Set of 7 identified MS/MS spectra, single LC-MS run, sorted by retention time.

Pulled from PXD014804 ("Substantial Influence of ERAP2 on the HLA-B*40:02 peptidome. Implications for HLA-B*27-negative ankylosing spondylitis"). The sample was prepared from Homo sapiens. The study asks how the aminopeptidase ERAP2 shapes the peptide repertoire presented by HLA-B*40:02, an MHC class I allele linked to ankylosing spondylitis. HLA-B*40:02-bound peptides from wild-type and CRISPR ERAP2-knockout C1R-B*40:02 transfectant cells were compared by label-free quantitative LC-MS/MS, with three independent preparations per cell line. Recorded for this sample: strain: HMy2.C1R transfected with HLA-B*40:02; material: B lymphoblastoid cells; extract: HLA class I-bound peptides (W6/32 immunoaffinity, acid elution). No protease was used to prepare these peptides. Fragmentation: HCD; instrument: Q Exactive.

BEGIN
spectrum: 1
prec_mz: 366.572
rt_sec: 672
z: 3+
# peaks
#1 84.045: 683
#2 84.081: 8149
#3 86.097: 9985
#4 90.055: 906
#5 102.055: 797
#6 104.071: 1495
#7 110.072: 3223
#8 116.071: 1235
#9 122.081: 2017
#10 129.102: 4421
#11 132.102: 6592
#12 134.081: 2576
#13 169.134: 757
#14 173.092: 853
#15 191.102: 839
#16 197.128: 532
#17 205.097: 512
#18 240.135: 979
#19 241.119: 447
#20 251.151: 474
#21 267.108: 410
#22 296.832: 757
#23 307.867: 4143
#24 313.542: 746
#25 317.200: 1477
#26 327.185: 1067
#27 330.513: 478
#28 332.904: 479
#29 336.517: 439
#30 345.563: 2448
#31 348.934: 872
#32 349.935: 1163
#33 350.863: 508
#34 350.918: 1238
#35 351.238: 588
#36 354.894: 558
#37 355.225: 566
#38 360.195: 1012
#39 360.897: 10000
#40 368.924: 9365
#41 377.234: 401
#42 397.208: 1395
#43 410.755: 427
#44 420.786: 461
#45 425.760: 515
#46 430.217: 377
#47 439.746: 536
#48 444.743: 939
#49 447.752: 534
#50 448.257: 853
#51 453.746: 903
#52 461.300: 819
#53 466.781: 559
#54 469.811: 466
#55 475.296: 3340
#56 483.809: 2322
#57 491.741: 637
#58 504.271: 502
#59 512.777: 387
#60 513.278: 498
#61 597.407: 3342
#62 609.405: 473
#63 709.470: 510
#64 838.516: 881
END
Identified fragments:
| m/z | ion |
|---|---|
| 132.102 | y(1) +L |
| 420.786 | y(7)(2+) |
| 483.809 | b(8)(2+) |
| 240.135 | b(2)-H2O |
| 241.119 | b(2)-NH3 |
| 377.234 | b(6)-NH3(2+) |
| 425.760 | b(7)-NH3(2+) |
| 475.296 | b(8)-NH3(2+) |
| 360.897 | precursor-NH3(3+) |
| 84.045 | immonium E-H2O |
| 84.081 | immonium K-NH3 |
| 86.097 | immonium L/I |
| 102.055 | immonium E |
Possible sequences: {"KEKKQKPVL": "90%"}
Cleavages seen: 2 of 8
Residues the ladder does not order: K1-E2, K3-V8

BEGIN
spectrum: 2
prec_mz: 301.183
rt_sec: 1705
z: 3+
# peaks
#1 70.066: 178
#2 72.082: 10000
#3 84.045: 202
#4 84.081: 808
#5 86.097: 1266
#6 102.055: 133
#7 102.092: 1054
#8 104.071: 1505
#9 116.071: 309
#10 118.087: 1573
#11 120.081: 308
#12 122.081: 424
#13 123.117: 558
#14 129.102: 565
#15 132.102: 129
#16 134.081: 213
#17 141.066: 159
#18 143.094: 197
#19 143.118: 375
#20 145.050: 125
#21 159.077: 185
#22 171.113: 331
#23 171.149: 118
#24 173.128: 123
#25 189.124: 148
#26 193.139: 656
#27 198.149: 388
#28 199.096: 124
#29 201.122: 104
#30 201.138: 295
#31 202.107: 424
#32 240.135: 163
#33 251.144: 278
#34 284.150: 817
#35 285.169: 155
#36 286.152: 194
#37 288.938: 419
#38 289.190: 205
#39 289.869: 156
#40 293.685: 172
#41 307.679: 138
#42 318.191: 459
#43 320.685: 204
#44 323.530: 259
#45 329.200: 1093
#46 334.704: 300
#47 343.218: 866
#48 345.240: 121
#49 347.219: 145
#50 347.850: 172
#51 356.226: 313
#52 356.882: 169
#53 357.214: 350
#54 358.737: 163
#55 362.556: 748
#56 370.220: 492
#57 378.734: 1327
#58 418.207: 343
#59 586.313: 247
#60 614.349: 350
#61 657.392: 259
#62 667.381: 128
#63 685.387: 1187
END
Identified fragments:
| m/z | ion |
|---|---|
| 118.087 | y(1) +V |
| 189.124 | y(2) +A |
| 614.349 | b(5) |
| 307.679 | b(5)(2+) |
| 357.214 | b(6)(2+) +V |
| 171.113 | y(2)-H2O |
| 240.135 | b(2)-H2O |
| 72.082 | immonium V |
| 84.045 | immonium E-H2O |
| 84.081 | immonium K-NH3 |
| 102.055 | immonium E |
Possible sequences: {"KEKEVVAV": "90%"}
Cleavages seen: 3 of 7
Residues the ladder does not order: K1-V5

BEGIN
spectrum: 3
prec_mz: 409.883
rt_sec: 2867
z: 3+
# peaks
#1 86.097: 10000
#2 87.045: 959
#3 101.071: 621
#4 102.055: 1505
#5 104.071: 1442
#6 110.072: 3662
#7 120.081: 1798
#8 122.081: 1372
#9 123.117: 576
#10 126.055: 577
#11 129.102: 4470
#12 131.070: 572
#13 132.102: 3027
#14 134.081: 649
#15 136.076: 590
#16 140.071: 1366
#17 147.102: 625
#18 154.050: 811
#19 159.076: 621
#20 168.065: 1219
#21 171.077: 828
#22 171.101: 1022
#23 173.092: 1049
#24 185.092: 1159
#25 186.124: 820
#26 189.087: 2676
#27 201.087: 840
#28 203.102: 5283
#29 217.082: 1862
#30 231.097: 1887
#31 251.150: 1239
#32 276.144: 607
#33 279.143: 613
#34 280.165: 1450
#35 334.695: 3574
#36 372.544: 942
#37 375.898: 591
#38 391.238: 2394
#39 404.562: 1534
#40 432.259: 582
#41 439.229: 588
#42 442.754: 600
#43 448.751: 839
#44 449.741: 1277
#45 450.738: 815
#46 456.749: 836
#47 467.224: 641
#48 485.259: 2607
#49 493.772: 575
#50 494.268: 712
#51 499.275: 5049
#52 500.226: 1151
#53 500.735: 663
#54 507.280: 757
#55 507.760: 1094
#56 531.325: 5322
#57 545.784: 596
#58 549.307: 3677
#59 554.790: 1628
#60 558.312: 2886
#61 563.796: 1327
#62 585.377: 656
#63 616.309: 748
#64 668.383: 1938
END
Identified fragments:
| m/z | ion |
|---|---|
| 531.325 | y(5) |
| 668.383 | y(6) +H |
| 334.695 | y(6)(2+) |
| 391.238 | y(7)(2+) +L |
| 448.751 | y(8)(2+) +D |
| 499.275 | y(9)(2+) +T |
| 563.796 | y(10)(2+) +E |
| 231.097 | b(2) +TE |
| 554.790 | y(10)-H2O(2+) |
| 203.102 | a(2) |
| 189.087 | TD-CO internal |
| 217.082 | TD internal |
| 251.150 | LH internal |
| 467.224 | TDLH internal |
| 86.097 | immonium L/I |
| 102.055 | immonium E |
| 110.072 | immonium H |
Possible sequences: {"TETDLHGSLRV": "99%"}
Cleavages seen: 6 of 10
Residues the ladder does not order: G7-V11

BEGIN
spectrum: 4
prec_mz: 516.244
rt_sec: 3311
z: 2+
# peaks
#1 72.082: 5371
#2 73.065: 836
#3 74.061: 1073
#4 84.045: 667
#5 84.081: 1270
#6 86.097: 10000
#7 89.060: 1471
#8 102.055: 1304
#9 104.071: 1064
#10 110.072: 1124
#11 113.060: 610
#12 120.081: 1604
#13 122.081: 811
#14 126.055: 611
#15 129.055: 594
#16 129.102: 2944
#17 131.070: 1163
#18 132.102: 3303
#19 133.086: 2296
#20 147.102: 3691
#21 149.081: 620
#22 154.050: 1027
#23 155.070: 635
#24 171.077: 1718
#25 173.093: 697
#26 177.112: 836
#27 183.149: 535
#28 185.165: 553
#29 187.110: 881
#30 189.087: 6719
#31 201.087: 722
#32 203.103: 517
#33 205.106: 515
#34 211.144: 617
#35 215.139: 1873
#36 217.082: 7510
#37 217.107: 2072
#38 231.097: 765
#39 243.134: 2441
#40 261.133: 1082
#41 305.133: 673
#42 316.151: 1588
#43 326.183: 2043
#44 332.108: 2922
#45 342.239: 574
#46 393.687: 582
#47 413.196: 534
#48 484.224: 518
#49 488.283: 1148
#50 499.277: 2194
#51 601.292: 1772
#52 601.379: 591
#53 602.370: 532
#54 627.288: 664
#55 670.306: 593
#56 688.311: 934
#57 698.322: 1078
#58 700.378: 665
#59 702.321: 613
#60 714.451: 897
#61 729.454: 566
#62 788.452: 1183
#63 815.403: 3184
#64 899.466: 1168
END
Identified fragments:
| m/z | ion |
|---|---|
| 326.183 | y(3) +HAV |
| 700.378 | y(6) +VFQ |
| 815.403 | y(7) +D |
| 217.082 | b(2) +SE |
| 332.108 | b(3) +D |
| 189.087 | a(2) |
| 413.196 | FQH internal |
| 72.082 | immonium V |
| 84.045 | immonium E-H2O |
| 102.055 | immonium E |
| 110.072 | immonium H |
| 120.081 | immonium F |
Possible sequences: {"SEDVFQHAV": "85%"}
Cleavages seen: 3 of 8
Residues the ladder does not order: S1-E2, V4-Q6, H7-V9

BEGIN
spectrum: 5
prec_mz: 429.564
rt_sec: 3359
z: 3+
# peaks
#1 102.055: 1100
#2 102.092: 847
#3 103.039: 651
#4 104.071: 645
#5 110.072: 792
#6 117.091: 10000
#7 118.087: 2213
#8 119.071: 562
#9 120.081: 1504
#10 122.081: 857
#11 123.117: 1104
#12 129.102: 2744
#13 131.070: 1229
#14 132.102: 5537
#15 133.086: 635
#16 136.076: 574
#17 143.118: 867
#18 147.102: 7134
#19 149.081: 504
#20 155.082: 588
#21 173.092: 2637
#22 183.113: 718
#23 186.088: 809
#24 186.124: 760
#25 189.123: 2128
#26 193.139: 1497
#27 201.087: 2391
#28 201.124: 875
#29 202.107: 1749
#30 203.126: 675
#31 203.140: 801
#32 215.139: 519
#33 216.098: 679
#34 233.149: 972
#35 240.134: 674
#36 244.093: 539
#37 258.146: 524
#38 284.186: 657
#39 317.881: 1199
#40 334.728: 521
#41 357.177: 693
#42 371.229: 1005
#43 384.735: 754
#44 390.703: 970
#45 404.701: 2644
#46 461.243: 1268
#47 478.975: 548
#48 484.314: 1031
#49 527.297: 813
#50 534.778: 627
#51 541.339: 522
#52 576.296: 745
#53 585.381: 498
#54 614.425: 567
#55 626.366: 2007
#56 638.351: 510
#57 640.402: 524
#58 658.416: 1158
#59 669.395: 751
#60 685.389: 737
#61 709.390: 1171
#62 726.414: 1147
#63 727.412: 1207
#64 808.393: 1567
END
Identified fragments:
| m/z | ion |
|---|---|
| 118.087 | y(1) +V |
| 258.146 | b(2) +KE |
| 371.229 | b(3) +I |
| 808.393 | b(7) |
| 404.701 | b(7)(2+) |
| 461.243 | b(8)(2+) +I |
| 534.778 | b(9)(2+) +F |
| 201.124 | y(2)-H2O |
| 240.134 | b(2)-H2O |
| 576.296 | b(10)-H2O(2+) |
| 102.055 | immonium E |
| 110.072 | immonium H |
| 120.081 | immonium F |
Possible sequences: {"KEIENGHIFTV": "99%"}
Cleavages seen: 6 of 10
Residues the ladder does not order: K1-E2, E4-H7

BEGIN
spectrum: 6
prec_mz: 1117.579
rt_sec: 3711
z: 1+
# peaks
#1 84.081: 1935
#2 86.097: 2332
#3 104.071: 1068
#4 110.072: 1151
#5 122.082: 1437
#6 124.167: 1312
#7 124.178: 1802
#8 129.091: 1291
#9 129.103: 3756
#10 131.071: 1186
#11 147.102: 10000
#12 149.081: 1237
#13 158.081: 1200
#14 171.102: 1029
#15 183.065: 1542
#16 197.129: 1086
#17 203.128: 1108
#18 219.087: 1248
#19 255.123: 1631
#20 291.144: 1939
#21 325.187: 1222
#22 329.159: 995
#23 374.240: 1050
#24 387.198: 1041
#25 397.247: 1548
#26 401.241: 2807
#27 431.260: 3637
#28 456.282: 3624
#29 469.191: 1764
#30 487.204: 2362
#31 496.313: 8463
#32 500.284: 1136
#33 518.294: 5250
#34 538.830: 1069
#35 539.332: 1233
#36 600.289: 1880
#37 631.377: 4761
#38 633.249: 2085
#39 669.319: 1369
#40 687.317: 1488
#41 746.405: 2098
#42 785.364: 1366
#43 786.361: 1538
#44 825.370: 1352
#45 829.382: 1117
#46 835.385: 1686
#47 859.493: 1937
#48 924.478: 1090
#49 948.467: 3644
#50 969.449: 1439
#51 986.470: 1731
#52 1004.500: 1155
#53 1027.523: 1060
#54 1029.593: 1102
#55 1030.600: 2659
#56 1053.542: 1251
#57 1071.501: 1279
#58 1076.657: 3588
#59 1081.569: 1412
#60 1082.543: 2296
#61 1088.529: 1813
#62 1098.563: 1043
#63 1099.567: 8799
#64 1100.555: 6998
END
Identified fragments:
| m/z | ion |
|---|---|
| 374.240 | y(3) +NKL |
| 431.260 | y(4) +G |
| 518.294 | y(5) +S |
| 631.377 | y(6) +L |
| 746.405 | y(7) +D |
| 859.493 | y(8) +I |
| 487.204 | b(4) |
| 600.289 | b(5) +L |
| 687.317 | b(6) +S |
| 986.470 | b(9) +GNK |
| 500.284 | y(5)-H2O |
| 969.449 | b(9)-NH3 |
| 1099.567 | precursor-H2O |
| 1100.555 | precursor-NH3 |
| 387.198 | SGNK internal |
| 84.081 | immonium K-NH3 |
| 86.097 | immonium L/I |
Possible sequences: {"EEIDLSGNKL": "99%"}
Cleavages seen: 7 of 9
Residues the ladder does not order: N8-K9

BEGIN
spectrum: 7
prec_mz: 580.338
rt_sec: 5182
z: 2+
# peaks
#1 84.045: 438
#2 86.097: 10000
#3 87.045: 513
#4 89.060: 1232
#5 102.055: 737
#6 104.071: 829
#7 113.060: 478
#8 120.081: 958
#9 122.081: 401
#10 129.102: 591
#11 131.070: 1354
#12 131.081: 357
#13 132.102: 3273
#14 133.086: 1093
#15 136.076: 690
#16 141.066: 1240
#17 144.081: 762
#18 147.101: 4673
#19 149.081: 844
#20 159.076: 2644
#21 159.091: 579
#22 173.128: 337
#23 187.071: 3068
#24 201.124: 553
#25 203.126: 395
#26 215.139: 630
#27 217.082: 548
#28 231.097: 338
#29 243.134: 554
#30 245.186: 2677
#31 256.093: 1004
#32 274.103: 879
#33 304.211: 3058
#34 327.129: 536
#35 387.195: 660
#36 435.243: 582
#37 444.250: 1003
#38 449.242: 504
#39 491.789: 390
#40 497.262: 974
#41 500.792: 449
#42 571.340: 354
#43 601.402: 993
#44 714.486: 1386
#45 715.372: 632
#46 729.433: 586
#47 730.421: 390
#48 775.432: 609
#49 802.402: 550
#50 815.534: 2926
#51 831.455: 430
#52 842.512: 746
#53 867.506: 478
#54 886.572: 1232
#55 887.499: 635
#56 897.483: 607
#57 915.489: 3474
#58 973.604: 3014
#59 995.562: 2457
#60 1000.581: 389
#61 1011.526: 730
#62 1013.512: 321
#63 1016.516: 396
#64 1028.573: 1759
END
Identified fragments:
| m/z | ion |
|---|---|
| 132.102 | y(1) +L |
| 245.186 | y(2) +L |
| 601.402 | y(5) +RSL |
| 714.486 | y(6) +L |
| 815.534 | y(7) +T |
| 886.572 | y(8) +A |
| 973.604 | y(9) +S |
| 187.071 | b(2) +GE |
| 274.103 | b(3) +S |
| 715.372 | b(7) |
| 802.402 | b(8) +S |
| 915.489 | b(9) +L |
| 1028.573 | b(10) +L |
| 256.093 | b(3)-H2O |
| 327.129 | b(4)-H2O |
| 897.483 | b(9)-H2O |
| 449.242 | b(9)-H2O(2+) |
| 159.076 | a(2) |
| 887.499 | a(9) |
| 1000.581 | a(10) |
| 173.128 | SL-CO internal |
| 201.124 | SL internal |
| 215.139 | TL internal |
| 217.082 | ES internal |
| 84.045 | immonium E-H2O |
| 86.097 | immonium L/I |
| 102.055 | immonium E |
Possible sequences: {"GESATLRSLLL": "99%"}
Cleavages seen: 9 of 10
Residues the ladder does not order: G1-E2